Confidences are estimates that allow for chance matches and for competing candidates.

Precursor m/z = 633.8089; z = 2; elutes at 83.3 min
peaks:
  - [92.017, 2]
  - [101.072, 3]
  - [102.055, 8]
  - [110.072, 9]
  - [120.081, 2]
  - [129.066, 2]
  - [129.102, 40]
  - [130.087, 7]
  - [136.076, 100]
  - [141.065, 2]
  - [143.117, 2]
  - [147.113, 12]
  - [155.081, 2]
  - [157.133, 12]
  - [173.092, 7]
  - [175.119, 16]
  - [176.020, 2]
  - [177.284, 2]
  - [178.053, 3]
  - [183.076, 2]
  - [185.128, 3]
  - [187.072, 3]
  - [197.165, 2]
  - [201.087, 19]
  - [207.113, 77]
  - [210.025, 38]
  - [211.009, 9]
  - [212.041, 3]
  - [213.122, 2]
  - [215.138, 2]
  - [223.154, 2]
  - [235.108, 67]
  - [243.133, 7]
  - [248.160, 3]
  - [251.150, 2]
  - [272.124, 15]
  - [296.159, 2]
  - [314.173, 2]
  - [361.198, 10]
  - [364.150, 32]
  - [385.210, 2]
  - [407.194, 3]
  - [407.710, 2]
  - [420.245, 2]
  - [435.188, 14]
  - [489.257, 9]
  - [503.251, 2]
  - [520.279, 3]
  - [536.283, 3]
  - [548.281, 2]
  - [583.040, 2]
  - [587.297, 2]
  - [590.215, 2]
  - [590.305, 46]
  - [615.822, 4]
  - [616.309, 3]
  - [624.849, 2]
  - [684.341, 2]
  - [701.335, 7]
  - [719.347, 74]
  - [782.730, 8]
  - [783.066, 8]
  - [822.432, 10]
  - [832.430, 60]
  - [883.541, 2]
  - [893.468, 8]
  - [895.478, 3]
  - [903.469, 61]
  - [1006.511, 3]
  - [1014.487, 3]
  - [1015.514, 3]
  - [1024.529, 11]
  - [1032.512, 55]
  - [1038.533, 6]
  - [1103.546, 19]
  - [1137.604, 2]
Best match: YAEALETQWR [99%]
Mods: none
Calculated monoisotopic mass: 1265.6041 Da
Precursor mass error: -0.6 ppm
Matched intensity: 75%
Bonds covered: 9 of 9
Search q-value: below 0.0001
Protein match: Pyochelin synthetase PchF (pchF, Q9HWG4)
Protein positions: 1762-1771
Protein's organism: Pseudomonas aeruginosa
Observed mass: 1265.603 Da
Explained peaks:
mz,ion
175.12,y(1)
361.20,y(2)
489.26,y(3)
590.31,y(4)
719.35,y(5)
832.43,y(6)
903.47,y(7)
1032.51,y(8)
1103.55,y(9)
235.11,b(2)
364.15,b(3)
435.19,b(4)
701.34,y(5)-18
407.71,y(6)-18^2+
207.11,a(2)
407.19,a(4)
157.13,internal AL-28
173.09,internal AE-28
183.08,internal AE-18
185.13,internal AL
201.09,internal AE
215.14,internal LE-28
243.13,internal LE
272.12,internal AEA
296.16,internal EAL-18
314.17,internal EAL
385.21,internal AEAL
101.07,imm(Q)
102.06,imm(E)
136.08,imm(Y)

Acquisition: Sample species: Pseudomonas aeruginosa PAO1. Sample details: strain: PAO1; material: cell lysate; medium: iron-starvation medium. Peptides were produced with trypsin as the protease. The peptides were measured on Q Exactive.